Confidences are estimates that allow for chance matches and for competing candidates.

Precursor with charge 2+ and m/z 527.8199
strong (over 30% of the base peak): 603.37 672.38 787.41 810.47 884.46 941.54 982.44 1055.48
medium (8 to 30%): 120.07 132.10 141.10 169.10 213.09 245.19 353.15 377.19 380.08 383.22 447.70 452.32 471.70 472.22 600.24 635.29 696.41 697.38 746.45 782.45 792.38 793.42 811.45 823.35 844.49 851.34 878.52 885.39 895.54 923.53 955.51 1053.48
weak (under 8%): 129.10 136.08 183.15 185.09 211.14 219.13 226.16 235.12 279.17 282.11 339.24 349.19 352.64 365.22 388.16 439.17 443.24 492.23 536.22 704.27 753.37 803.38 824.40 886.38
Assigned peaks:
- y1, 132.10
- y2, 245.19
- y7, 844.49
- y8, 941.54
- b2, 211.14
- b3, 339.24
- b4, 452.32
- b6, 696.41
- b8, 923.53
- b7-CH4SO, 746.45
- b7-NH3, 793.42
- a2, 183.15
- a8, 895.54
Assignment: LPKLPM[+15.9949]NLL
How sure: 99%
Other candidates: none
Precursor mass error: -0.4 ppm
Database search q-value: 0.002
Protein match: Deubiquitinating protein VCPIP1 (VCPIP1, Q96JH7)
Measured neutral mass: 1053.625 Da
Residues the ladder does not order: P5-M6

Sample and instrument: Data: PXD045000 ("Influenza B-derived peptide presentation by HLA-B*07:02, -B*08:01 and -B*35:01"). Material from Homo sapiens was analysed. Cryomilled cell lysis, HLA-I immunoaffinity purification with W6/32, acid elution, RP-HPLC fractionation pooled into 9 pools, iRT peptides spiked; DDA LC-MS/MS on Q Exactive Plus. Sample conditions: strain: C1R.B*07:02; material: B-lymphoblastoid cells; genotype: transfected with HLA-B*07:02; treatment: uninfected; extract: HLA class I peptides immunopurified with W6/32 antibody; fraction: pool 7. The peptides were analyzed without enzymatic digestion.